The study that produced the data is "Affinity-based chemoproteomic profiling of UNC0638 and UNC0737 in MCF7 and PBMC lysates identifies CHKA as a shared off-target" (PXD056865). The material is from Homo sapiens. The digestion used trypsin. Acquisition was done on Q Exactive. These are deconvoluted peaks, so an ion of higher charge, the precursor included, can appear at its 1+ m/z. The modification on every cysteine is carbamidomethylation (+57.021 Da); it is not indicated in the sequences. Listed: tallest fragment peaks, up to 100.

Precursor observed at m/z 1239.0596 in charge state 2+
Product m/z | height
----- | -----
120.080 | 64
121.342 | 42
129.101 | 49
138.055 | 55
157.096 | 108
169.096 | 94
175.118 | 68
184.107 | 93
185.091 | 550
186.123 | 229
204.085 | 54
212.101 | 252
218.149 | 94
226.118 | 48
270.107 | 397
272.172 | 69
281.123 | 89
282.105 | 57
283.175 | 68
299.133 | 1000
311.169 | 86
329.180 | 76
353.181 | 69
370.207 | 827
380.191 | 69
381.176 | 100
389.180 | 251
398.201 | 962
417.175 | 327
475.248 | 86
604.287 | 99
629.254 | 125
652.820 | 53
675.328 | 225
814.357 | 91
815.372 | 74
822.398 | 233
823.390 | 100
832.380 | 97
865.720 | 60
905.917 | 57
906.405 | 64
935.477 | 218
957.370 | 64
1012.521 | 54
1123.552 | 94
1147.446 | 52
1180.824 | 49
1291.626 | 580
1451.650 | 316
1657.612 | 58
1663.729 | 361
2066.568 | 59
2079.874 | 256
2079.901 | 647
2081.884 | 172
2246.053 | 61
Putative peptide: SPNVPGDFPDCPAGMLFAEEQAK
Posterior probability: 0.99
Modifications: only the fixed ones
Formula: C108H161N27O36S2
Theoretical neutral mass: 2476.1039 Da
Matched intensity: 80%
Bonds covered: 14 of 22
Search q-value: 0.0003
Precursor neutral mass: 2476.105 Da
Residues whose order the peaks leave open: S1-P2, P5-D7, P9-D10, P12-A13, G14-M15, E20-Q21, A22-K23
Annotation: 299.133 (b3); 398.201 (b4); 370.207 (a4); 2079.901 (y19); 1291.626 (y12); 185.091 (b2); 270.107 (internal PGD); 1663.729 (y15); 417.175 (internal PGDF); 1451.650 (y13); 212.101 (internal PN); 822.398 (y7); 675.328 (y6); 935.477 (y8); 629.254 (internal PGDFPD); 157.096 (a2); 381.176 (b4-NH3); 604.287 (y5); 832.380 (y15++); 218.149 (y2); 169.096 (internal PA); 1123.552 (y10); 184.107 (internal PN-CO); 814.357 (b8); 281.123 (b3-H2O); 311.169 (internal PNV); 475.248 (y4); 329.180 (y3-NH3); 380.191 (b4-H2O); 120.080 (immonium F); 282.105 (b3-NH3); 905.917 (y16++); 129.101 (y1-H2O); 226.118 (internal PAG)